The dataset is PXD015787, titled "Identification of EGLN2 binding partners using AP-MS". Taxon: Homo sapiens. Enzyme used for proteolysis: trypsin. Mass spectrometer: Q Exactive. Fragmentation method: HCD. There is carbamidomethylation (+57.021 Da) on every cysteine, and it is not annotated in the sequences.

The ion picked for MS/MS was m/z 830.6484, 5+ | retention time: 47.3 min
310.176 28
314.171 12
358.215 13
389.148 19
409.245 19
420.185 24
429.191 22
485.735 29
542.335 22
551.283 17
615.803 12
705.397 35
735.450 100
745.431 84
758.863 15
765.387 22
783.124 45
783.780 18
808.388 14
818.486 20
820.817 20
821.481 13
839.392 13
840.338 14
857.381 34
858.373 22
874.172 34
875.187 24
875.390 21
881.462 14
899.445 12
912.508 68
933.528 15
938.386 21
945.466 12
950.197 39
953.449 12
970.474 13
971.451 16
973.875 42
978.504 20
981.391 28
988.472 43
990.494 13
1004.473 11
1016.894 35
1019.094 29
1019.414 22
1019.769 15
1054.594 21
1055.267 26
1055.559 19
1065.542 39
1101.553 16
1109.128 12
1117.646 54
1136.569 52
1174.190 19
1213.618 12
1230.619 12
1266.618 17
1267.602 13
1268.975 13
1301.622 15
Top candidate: none found